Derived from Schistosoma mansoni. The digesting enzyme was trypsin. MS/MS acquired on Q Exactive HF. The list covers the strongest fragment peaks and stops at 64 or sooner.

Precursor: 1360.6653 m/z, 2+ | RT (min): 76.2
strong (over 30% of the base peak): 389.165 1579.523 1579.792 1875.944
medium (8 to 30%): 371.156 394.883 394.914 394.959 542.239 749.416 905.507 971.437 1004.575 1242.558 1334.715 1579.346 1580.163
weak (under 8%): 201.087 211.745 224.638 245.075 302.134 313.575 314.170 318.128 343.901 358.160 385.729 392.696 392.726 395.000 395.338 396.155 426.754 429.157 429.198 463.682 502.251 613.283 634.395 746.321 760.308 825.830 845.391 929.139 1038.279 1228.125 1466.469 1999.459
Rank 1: STEAIEDVPC(+57.02)GNIC(+57.02)GLVGVDQFIVK - 90%
Elemental formula: C117H190N30O40S2; Calculated mass: 2719.3197 Da; Precursor error: -1.3 ppm; Protein: Tr-type G domain-containing protein (A0A5K4F8X9); Organism: Schistosoma mansoni; Observed mass: 2719.316 Da; Residues the ladder does not order: S1-E3, E6-D7, P9-I13, C14-L16, G18-V19, Q21-K25
Ions assigned: int(EA) at 201.087 | int(ED) at 245.075 | int(TEA) at 302.134 | int(EAI) at 314.170 | b3 at 318.128 | int(IED) at 358.160 | b4-H2O at 371.156 | b4 at 389.165 | int(PC(+57.02)GN) at 429.157 | int(AIED) at 429.198 | b5 at 502.251 | int(PC(+57.02)GNI) at 542.239 | b6-H2O at 613.283 | y5 at 634.395 | b7 at 746.321 | y6 at 749.416 | b8 at 845.391 | y8 at 905.507 | y9 at 1004.575 | y12 at 1334.715 | y17 at 1875.944